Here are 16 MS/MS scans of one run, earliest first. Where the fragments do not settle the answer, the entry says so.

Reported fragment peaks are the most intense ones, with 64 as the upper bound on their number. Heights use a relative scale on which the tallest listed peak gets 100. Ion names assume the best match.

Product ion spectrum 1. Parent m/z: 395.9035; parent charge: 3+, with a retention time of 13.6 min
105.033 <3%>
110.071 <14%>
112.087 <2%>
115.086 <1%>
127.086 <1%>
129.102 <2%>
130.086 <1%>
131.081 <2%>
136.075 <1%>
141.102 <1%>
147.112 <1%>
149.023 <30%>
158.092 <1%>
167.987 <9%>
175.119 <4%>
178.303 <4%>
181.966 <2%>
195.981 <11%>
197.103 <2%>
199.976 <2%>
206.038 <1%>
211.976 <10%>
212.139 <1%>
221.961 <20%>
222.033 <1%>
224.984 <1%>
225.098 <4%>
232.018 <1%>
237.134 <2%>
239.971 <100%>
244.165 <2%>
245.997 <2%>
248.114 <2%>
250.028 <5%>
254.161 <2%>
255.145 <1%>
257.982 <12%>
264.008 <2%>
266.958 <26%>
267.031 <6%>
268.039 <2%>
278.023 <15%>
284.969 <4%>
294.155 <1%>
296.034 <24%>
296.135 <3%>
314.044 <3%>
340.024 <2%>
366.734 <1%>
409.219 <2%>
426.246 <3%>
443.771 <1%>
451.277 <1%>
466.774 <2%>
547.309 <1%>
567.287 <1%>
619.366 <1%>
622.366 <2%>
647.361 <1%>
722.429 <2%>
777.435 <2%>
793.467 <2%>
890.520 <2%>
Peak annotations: 175.119: y1 +R; 426.246: y4 +PGP; 622.366: y6 +PV; 466.774: y9++ +PGR; 254.161: b2 +RP; 158.092: y1-NH3; 255.145: y2-NH3; 409.219: y4-NH3; 237.134: b2-NH3; 547.309: b5-NH3; 112.087: imm R-NH3
ID: RPPGRPVPGPR, 0.75; none of these, 0.25

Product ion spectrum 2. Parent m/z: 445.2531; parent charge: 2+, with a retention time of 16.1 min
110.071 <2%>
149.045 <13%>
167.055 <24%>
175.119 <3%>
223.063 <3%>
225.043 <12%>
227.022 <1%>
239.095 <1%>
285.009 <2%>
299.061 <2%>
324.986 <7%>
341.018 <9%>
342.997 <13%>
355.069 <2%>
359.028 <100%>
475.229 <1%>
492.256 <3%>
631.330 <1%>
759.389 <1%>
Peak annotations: 175.119: y1 +R; 492.256: y4 +PGY; 475.229: y4-NH3; 631.330: y5-NH3; 759.389: y6-NH3
ID: LQRPGYR, 0.70; none of these, 0.30

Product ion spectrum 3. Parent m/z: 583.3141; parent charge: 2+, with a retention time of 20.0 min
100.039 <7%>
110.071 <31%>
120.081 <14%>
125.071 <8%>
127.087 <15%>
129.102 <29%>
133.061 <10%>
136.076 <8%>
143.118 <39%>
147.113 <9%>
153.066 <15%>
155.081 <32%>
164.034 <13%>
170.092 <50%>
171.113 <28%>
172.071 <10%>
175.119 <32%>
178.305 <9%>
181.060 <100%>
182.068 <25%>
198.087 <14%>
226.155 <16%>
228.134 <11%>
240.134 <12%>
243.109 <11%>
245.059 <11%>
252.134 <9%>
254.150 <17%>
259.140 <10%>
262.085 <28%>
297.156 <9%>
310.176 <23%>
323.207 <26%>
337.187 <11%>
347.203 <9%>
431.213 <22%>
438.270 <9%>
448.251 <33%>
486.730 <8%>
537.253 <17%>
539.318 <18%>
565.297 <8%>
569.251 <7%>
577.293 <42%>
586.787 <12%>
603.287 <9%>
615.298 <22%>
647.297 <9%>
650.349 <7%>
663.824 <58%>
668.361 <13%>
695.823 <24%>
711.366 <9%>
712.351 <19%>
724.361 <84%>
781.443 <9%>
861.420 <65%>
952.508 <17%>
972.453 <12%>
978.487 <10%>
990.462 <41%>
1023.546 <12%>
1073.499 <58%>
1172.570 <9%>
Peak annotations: none
ID: unknown

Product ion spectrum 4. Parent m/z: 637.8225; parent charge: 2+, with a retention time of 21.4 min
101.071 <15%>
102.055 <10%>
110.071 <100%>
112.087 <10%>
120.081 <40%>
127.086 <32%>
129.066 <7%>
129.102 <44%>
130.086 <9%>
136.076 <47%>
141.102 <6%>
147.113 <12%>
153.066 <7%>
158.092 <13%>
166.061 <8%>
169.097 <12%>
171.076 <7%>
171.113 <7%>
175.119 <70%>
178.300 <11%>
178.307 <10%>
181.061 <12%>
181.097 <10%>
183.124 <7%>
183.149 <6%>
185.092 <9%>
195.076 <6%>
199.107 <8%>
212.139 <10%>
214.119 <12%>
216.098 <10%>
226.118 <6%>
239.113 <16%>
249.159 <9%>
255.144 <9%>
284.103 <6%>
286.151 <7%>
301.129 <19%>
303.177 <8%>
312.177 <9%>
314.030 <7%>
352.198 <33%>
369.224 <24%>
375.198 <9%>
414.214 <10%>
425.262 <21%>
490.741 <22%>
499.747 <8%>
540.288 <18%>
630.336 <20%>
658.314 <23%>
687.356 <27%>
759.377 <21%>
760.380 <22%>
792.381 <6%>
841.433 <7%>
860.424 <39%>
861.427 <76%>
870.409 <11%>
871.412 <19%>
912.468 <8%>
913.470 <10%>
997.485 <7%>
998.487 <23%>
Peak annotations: 175.119: y1 +R; 369.224: y3 +PP; 630.336: y5 +FN; 759.377: y6 +E; 860.424: y7 +T; 997.485: y8 +H; 414.214: b3 +IYH; 158.092: y1-NH3; 255.144: y2-NH3; 352.198: y3-NH3; 249.159: a2; 239.113: int(HT); 301.129: int(YH); 102.055: imm E; 110.071: imm H; 112.087: imm R-NH3; 120.081: imm F; 136.076: imm Y; 760.380: y6 isotope; 861.427: y7 isotope; 998.487: y8 isotope
ID: IYHTEFNPPR as its M+1 isotope, 0.99
Theoretical neutral mass: 1272.6251 Da
Share of listed intensity explained: 55%
Cleavages seen: 6 of 9

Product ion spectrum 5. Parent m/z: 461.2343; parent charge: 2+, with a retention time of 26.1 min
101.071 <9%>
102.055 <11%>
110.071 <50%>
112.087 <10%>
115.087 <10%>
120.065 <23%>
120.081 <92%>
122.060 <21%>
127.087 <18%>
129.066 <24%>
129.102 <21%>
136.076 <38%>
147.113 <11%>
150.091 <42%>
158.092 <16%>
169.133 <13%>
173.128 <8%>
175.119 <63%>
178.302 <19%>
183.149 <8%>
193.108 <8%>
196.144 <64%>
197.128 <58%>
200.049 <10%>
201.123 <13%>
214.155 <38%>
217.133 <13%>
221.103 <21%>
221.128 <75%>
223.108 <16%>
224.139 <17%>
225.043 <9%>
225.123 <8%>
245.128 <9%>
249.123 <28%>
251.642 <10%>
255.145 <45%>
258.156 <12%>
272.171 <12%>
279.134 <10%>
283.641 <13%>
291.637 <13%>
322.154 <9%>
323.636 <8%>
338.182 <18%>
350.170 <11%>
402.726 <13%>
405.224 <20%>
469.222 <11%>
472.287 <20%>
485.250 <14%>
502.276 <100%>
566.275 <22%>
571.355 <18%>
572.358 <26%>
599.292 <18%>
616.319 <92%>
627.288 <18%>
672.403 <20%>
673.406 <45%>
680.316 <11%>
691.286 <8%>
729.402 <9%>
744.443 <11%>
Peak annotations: 175.119: y1 +R; 322.154: y2 +M[+15.9949]; 469.222: y3 +F; 566.275: y4 +P; 283.641: y4++; 680.316: y5 +N; 158.092: y1-NH3; 258.156: y2-CH4SO; 405.224: y3-CH4SO; 502.276: y4-CH4SO; 251.642: y4-CH4SO++; 616.319: y5-CH4SO; 729.402: y6-CH4SO; 224.139: b2-H2O; 225.123: b2-NH3; 338.182: b3-H2O; 101.071: a1; 214.155: a2; 112.087: imm R-NH3; 120.081: imm F
ID: QINPFM[+15.9949]R, 0.99
Theoretical neutral mass: 920.4538 Da
Share of listed intensity explained: 38%
Cleavages seen: 5 of 6

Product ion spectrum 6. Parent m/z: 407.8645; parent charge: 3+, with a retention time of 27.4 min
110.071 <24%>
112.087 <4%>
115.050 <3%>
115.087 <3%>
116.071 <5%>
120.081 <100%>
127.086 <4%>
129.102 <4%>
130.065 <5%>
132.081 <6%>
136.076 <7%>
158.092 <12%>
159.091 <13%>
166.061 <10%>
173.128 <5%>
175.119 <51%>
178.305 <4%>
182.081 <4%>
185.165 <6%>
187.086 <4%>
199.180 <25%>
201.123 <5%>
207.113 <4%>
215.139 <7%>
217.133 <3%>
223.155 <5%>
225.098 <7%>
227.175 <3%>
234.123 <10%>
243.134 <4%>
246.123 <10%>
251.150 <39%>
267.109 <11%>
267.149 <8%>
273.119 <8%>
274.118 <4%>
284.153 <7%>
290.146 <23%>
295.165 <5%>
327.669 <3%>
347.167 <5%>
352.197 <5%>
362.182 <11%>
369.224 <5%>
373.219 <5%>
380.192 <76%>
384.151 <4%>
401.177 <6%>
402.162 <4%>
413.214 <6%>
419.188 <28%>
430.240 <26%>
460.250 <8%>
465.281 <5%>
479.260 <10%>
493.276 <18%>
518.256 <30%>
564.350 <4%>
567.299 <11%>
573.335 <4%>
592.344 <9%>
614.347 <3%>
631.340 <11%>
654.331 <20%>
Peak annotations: 175.119: y1 +R; 373.219: y3 +PT; 430.240: y4 +G; 567.299: y5 +H; 284.153: y5++; 654.331: y6 +S; 327.669: y6++; 158.092: y1-NH3; 413.214: y4-NH3; 207.113: y4-NH3++; 267.149: a2; 110.071: imm H; 112.087: imm R-NH3; 120.081: imm F; 159.091: imm W
ID: FFSWSHGPTR, 0.99
Theoretical neutral mass: 1220.5727 Da
Share of listed intensity explained: 38%
Cleavages seen: 5 of 9
Termini: one end was not made by the enzyme

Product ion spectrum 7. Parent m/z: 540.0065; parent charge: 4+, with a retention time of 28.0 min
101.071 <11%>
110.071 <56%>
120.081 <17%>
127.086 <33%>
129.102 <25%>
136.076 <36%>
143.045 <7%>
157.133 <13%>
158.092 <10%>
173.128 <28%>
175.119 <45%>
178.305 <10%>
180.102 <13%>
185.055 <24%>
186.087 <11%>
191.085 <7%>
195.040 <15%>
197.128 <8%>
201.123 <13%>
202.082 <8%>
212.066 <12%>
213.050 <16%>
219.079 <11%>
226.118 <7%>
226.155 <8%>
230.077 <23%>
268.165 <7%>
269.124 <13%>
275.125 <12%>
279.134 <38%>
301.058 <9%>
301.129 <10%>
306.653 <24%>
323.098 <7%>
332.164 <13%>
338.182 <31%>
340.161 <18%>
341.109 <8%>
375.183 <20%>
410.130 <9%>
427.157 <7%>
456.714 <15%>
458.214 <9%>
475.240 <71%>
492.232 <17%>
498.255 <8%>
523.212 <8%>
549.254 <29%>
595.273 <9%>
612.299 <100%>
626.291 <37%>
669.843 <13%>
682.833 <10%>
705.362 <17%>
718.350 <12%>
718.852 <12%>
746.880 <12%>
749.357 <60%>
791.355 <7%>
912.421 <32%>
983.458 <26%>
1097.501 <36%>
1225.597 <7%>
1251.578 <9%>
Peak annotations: none
ID: unidentified

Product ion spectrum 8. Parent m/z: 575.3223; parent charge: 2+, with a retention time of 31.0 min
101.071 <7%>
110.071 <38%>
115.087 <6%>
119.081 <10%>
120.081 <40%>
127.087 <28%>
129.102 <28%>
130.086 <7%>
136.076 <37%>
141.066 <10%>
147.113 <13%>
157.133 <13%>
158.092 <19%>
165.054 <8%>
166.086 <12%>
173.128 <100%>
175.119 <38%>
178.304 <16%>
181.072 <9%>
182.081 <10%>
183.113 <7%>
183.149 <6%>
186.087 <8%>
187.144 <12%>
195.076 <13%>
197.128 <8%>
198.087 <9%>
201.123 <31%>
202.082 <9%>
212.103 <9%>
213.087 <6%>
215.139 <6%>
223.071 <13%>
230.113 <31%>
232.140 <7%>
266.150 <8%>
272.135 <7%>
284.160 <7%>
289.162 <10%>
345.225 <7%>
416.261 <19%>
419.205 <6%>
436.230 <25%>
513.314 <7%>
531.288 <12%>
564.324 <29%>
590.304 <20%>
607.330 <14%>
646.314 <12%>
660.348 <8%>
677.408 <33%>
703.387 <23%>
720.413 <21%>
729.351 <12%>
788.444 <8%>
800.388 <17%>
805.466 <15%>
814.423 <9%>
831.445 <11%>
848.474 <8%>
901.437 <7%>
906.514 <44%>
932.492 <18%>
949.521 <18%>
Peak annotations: 175.119: y1 +R; 289.162: y2 +N; 436.230: y3 +F; 607.330: y4 +K[+43.0058]; 720.413: y5 +I; 848.474: y6 +Q; 949.521: y7 +T; 201.123: b2 +SI; 158.092: y1-NH3; 272.135: y2-NH3; 419.205: y3-NH3; 590.304: y4-NH3; 703.387: y5-NH3; 831.445: y6-NH3; 932.492: y7-NH3; 183.113: b2-H2O; 284.160: b3-H2O; 173.128: a2; 187.144: int(IT-CO); 197.128: int(IT-H2O); 212.103: int(TQ-H2O); 215.139: int(IT); 230.113: int(TQ); 101.071: imm Q; 120.081: imm F
ID: SITQIK[+43.0058]FNR, 0.90
Theoretical neutral mass: 1148.6302 Da
Share of listed intensity explained: 47%
Cleavages seen: 7 of 8

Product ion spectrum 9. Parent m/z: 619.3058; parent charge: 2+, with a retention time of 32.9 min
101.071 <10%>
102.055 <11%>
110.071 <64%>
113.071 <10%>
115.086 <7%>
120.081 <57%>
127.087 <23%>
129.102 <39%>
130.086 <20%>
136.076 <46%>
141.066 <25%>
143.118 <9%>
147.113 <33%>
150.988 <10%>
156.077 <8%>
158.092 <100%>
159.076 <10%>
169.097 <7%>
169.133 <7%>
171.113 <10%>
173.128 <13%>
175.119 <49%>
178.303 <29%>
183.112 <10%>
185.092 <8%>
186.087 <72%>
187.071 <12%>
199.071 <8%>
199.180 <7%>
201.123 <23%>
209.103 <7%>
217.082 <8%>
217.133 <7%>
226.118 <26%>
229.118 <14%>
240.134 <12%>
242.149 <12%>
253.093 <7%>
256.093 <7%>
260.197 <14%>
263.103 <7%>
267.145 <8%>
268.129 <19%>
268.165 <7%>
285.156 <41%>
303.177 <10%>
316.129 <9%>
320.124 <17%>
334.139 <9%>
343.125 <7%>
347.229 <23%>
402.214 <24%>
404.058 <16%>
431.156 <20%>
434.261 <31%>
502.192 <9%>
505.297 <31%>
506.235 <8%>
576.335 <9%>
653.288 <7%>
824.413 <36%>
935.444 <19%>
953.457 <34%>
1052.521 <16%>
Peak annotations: 147.113: y1 +K; 260.197: y2 +L; 347.229: y3 +S; 434.261: y4 +S; 505.297: y5 +A; 824.413: y8 +GFD; 953.457: y9 +E; 1052.521: y10 +V; 186.087: b2 +NA; 285.156: b3 +V; 129.102: y1-H2O; 130.086: y1-NH3; 935.444: y9-H2O; 267.145: b3-H2O; 268.129: b3-NH3; 158.092: a2; 141.066: int(AS-H2O); 143.118: int(AV-CO); 159.076: int(AS); 171.113: int(AV); 173.128: int(SL-CO); 183.112: int(SL-H2O); 187.071: int(EG); 201.123: int(SL); 229.118: int(VE); 263.103: int(FD); 316.129: int(EGF-H2O); 320.124: int(GFD); 334.139: int(EGF); 102.055: imm E; 120.081: imm F
ID: NAVEGFDASSLK, 0.99
Theoretical neutral mass: 1236.5986 Da
Share of listed intensity explained: 61%
Cleavages seen: 8 of 11
Termini: one end was not made by the enzyme

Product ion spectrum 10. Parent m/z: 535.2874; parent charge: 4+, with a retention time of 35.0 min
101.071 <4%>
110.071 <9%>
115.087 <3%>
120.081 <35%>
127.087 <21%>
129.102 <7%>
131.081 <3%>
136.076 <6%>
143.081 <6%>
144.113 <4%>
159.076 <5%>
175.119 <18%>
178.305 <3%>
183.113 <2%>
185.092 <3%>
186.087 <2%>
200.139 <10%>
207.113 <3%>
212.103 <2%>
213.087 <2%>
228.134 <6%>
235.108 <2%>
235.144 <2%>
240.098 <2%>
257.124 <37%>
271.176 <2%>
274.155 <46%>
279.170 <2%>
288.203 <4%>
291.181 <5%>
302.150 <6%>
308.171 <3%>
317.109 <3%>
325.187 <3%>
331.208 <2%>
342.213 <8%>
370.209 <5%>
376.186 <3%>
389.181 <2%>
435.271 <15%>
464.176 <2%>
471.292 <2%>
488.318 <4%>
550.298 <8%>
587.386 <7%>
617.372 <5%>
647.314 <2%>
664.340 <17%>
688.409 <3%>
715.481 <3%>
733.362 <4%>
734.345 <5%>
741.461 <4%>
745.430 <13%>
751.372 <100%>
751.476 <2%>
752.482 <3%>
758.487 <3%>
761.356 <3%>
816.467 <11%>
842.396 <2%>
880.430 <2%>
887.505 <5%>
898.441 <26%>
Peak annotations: 175.119: y1 +R; 617.372: y5; 688.409: y6 +A; 745.430: y7 +G; 816.467: y8 +A; 887.505: y9 +A; 159.076: b2 +TG; 200.139: y3-NH3++; 131.081: a2; 101.071: imm Q; 110.071: imm H
ID: TGSTEIGHLVQQAAGASNLKR, 0.90
Theoretical neutral mass: 2137.1240 Da
Share of listed intensity explained: 16%
Cleavages seen: 7 of 20
Termini: one end was not made by the enzyme

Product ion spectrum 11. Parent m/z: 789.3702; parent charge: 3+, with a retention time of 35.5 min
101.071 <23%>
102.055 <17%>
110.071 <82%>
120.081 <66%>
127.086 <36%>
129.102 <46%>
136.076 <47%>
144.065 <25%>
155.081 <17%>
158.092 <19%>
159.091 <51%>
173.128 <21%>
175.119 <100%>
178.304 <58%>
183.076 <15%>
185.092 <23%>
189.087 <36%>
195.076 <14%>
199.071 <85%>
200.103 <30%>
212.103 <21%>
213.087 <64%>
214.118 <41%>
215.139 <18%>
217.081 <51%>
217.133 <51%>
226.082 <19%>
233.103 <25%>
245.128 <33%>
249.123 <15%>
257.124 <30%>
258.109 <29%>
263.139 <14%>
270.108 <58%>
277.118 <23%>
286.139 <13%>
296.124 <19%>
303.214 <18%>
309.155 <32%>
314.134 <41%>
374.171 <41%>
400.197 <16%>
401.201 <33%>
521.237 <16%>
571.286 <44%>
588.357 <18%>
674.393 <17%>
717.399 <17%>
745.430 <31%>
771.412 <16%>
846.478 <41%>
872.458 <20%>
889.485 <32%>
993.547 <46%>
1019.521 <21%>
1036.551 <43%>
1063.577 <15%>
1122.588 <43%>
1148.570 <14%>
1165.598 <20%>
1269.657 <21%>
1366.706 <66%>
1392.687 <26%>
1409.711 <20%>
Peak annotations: 175.119: y1 +R; 303.214: y2 +K; 588.357: y4 +NK[+43.0058]; 717.399: y5 +E; 889.485: y7 +TA; 1036.551: y8 +F; 1165.598: y9 +E; 1409.711: y11 +PF; 217.081: b2 +DT; 158.092: y1-NH3; 771.412: y6-NH3; 872.458: y7-NH3; 1019.521: y8-NH3; 1148.570: y9-NH3; 1392.687: y11-NH3; 199.071: b2-H2O; 270.108: b3-H2O; 189.087: a2; 296.124: int(PDT-H2O); 314.134: int(PDT); 374.171: int(PFE); 521.237: int(PFEF); 101.071: imm Q; 102.055: imm E; 120.081: imm F
ID: DTAQNNPDTPFEFTAENK[+43.0058]KR, 0.35; none of these, 0.65

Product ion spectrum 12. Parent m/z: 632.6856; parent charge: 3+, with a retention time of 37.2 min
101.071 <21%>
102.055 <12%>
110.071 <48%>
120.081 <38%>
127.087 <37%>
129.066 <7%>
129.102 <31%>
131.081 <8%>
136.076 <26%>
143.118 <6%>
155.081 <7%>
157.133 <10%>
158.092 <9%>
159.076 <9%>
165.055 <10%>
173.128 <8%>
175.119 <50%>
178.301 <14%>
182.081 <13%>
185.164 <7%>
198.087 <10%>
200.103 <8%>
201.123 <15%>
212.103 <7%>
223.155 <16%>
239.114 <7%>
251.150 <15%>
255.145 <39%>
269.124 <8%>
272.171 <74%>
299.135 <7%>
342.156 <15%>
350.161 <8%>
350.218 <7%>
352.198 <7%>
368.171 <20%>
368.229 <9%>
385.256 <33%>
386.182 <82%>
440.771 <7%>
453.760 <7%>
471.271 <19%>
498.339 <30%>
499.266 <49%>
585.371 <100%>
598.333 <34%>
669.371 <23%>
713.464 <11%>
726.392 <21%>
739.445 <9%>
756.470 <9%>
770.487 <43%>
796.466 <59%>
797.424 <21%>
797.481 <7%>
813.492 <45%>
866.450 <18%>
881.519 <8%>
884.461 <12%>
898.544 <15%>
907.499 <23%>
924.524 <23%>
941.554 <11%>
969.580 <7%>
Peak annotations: 175.119: y1 +R; 272.171: y2 +P; 385.256: y3 +L; 498.339: y4 +L; 585.371: y5 +S; 756.470: y6 +K[+43.0058]; 813.492: y7 +G; 941.554: y8 +Q; 386.182: b3 +FTH; 499.266: b4 +I; 598.333: b5 +V; 669.371: b6 +A; 726.392: b7 +G; 797.424: b8 +A; 884.461: b9 +S; 158.092: y1-NH3; 255.145: y2-NH3; 368.229: y3-NH3; 739.445: y6-NH3; 796.466: y7-NH3; 924.524: y8-NH3; 368.171: b3-H2O; 866.450: b9-H2O; 471.271: a4; 129.066: int(AG); 131.081: int(AS-CO); 159.076: int(AS); 173.128: int(SL-CO); 200.103: int(AQ); 201.123: int(SL); 223.155: int(HI-CO); 239.114: int(TH); 251.150: int(HI); 350.218: int(HIV); 352.198: int(THI); 101.071: imm Q; 110.071: imm H; 120.081: imm F
ID: FTHIVAGASAQGK[+43.0058]SLLPR, 0.90
Theoretical neutral mass: 1895.0377 Da
Share of listed intensity explained: 74%
Cleavages seen: 15 of 17

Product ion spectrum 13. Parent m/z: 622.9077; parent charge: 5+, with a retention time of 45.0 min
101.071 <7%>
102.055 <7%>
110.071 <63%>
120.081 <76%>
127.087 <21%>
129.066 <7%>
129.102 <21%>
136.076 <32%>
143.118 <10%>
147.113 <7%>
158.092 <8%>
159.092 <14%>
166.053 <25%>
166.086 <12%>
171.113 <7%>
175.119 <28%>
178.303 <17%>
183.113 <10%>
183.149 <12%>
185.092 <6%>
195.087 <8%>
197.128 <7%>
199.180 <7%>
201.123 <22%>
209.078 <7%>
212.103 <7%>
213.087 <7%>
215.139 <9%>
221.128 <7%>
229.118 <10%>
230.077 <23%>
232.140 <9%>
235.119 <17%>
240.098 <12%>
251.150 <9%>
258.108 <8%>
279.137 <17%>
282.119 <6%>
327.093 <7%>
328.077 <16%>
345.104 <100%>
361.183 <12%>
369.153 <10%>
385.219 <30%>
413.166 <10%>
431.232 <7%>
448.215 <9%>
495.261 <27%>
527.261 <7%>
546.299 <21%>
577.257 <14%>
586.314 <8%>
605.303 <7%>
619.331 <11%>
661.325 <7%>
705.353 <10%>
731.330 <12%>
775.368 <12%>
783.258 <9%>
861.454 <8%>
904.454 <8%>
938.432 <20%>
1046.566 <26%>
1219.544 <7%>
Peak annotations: 175.119: y1 +R; 546.299: y6; 661.325: y7 +D; 775.368: y8 +N; 938.432: y9 +Y; 1219.544: y12 +SGH; 385.219: b3 +IRD; 619.331: b5 +PH; 861.454: b7 +LE; 431.232: b7++; 495.261: b8++ +Q; 158.092: y1-NH3; 127.087: b2-NH3++; 586.314: b10-H2O++; 230.077: int(DGG); 282.119: int(SGH); 605.303: int(PHLEQ); 101.071: imm Q; 102.055: imm E; 110.071: imm H; 120.081: imm F; 136.076: imm Y
ID: IRDPHLEQLSQTFDPLSGHYNDGGVSAR as its M+1 isotope, 0.90
Theoretical neutral mass: 3108.5013 Da
Share of listed intensity explained: 44%
Cleavages seen: 10 of 27

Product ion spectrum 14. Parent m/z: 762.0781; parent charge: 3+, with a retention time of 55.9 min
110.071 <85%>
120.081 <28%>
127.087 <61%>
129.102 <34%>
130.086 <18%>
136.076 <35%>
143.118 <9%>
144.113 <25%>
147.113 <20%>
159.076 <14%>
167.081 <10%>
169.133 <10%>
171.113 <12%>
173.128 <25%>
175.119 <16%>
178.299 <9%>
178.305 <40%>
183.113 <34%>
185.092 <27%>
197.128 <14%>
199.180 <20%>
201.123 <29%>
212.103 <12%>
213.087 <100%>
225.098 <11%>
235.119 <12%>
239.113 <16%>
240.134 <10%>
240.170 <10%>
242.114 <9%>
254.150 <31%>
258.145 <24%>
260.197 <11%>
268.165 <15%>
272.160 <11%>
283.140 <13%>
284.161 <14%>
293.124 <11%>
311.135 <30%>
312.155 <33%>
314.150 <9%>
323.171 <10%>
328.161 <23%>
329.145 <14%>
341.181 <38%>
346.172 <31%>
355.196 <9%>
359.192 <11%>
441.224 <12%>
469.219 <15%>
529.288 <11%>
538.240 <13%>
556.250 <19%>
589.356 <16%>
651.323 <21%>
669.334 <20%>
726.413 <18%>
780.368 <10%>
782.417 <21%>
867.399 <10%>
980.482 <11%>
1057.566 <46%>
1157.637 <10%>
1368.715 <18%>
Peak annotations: 147.113: y1 +K; 589.356: y5; 726.413: y6 +H; 1057.566: y9 +PSF; 529.288: y9++; 1368.715: y12 +PDV; 346.172: b3 +SSK[+43.0058]; 129.102: y1-H2O; 130.086: y1-NH3; 258.145: y2-H2O; 355.196: y6-NH3++; 328.161: b3-H2O; 329.145: b3-NH3; 254.150: int(LSA-H2O); 272.160: int(LSA); 284.161: int(VPS); 312.155: int(VPD); 359.192: int(SAVT); 469.219: int(PSFH); 556.250: int(PSFHS); 669.334: int(PSFHSL); 110.071: imm H; 120.081: imm F
ID: SSK[+43.0058]LSAVTVPDVPSFHSLIEK, 0.40; none of these, 0.60

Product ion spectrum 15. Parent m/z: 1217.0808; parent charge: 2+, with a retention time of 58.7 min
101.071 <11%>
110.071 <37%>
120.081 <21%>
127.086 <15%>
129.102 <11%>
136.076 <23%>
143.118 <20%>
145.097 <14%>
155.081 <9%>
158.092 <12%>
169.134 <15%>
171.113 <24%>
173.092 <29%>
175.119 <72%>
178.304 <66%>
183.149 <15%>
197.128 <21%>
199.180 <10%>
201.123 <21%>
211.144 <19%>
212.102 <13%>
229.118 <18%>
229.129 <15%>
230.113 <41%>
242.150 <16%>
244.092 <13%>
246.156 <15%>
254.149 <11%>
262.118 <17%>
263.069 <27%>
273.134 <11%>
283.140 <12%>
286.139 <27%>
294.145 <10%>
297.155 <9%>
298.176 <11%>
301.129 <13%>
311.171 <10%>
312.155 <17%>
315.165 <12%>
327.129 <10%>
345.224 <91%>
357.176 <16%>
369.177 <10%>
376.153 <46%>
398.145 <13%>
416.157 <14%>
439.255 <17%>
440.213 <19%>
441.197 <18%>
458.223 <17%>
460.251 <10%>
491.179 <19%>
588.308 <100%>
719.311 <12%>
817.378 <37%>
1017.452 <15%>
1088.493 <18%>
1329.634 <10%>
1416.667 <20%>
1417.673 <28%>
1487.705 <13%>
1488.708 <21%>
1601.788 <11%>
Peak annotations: 175.119: y1 +R; 246.156: y2 +A; 345.224: y3 +V; 460.251: y4 +D; 588.308: y6 +GA; 817.378: y9 +GGD; 1017.452: y11 +AE; 1088.493: y12 +A; 1329.634: y15 +IGA; 1416.667: y16 +S; 1487.705: y17 +A; 173.092: b2 +TA; 230.113: b3 +G; 458.223: b5 +ID; 158.092: y1-NH3; 229.129: y2-NH3; 155.081: b2-H2O; 212.102: b3-H2O; 440.213: b5-H2O; 145.097: a2; 143.118: int(GI-CO); 171.113: int(GI); 201.123: int(SI); 229.118: int(ID); 242.150: int(AGI); 244.092: int(EGG); 263.069: int(M[+15.9949]D); 286.139: int(GID); 357.176: int(AGID); 376.153: int(DLM[+15.9949]); 491.179: int(DLM[+15.9949]D); 1417.673: y16 isotope; 1488.708: y17 isotope
ID: TAGIDLM[+15.9949]DLASIGAAAEGGDGADVAR, 0.99
Theoretical neutral mass: 2432.1489 Da
Share of listed intensity explained: 63%
Cleavages seen: 14 of 25
Termini: one end was not made by the enzyme

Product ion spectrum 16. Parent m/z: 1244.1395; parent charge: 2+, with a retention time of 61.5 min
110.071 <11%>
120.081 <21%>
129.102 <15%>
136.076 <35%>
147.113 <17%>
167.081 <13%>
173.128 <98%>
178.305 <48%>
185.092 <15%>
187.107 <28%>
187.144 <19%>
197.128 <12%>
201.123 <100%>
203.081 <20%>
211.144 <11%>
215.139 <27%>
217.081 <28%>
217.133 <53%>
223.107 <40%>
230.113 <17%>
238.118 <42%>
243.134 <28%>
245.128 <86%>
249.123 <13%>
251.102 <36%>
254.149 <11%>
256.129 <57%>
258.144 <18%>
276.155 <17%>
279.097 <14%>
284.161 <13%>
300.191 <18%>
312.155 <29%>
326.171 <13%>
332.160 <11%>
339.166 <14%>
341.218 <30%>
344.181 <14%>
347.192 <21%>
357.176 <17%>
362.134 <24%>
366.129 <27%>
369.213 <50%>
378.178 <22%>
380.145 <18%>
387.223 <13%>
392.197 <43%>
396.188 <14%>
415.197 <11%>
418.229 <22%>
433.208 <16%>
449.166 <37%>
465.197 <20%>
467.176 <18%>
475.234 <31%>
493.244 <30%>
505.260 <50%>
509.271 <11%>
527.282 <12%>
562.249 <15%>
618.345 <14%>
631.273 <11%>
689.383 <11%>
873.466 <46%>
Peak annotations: 147.113: y1 +K; 276.155: y2 +E; 347.192: y3 +A; 418.229: y4 +A; 505.260: y5 +S; 618.345: y6 +I; 689.383: y7 +A; 873.466: y9 +PS; 201.123: b2 +TV; 300.191: b3 +V; 387.223: b4 +S; 129.102: y1-H2O; 258.144: y2-H2O; 369.213: b4-H2O; 173.128: a2; 230.113: int(SAA); 238.118: int(PSA-H2O); 256.129: int(PSA); 326.171: int(TLE-H2O); 344.181: int(TLE); 357.176: int(TPSA); 362.134: int(YDT-H2O); 366.129: int(SYD); 378.178: int(FFT-H2O); 380.145: int(YDT); 392.197: int(PFF); 396.188: int(FFT); 433.208: int(FTPS); 465.197: int(VSYD); 467.176: int(SYDT); 493.244: int(PFFT); 527.282: int(PSAISA); 120.081: imm F; 136.076: imm Y
ID: TVVSYDTLELPFFTPSAISAAEK as its M+1 isotope, 0.99
Theoretical neutral mass: 2485.2628 Da
Share of listed intensity explained: 57%
Cleavages seen: 11 of 22

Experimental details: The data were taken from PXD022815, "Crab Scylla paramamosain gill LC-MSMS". Sample source (organism): Scylla paramamosain. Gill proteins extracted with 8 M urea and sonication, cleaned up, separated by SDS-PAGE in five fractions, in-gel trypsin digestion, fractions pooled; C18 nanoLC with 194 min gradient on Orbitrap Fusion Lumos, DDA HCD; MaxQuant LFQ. Enzyme: trypsin. Recorded with HCD fragmentation (instrument: Orbitrap Fusion Lumos).